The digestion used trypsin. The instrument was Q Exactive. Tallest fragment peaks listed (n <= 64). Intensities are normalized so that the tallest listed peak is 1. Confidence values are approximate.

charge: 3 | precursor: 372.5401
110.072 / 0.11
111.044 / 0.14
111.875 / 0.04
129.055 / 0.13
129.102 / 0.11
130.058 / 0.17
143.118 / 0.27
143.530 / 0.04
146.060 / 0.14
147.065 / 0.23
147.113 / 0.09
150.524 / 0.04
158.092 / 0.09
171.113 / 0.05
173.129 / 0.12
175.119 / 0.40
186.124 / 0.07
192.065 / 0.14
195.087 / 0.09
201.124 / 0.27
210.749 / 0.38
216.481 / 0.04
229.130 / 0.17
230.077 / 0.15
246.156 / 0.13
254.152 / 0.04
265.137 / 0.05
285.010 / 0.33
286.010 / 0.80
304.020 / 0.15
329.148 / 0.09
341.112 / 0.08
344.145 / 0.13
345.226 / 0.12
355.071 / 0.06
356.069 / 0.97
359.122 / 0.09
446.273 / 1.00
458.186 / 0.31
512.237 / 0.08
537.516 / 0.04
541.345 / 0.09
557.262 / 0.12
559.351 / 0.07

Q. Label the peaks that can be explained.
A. 158.092 y1-NH3 | 175.119 y1 | 201.124 a2 | 229.130 y2-NH3 | 246.156 y2 | 329.148 int(DNV) | 341.112 int(EDN-H2O) | 344.145 b3 | 345.226 y3 | 359.122 int(EDN) | 446.273 y4 | 458.186 b4 | 541.345 y5-H2O | 557.262 b5 | 559.351 y5

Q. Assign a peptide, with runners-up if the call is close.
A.
1) VEDNVLTVAR (0.99)

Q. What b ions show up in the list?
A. b3, b4 and b5.

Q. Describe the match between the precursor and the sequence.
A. Theoretical m/z 372.5400; mass error +0.2 ppm.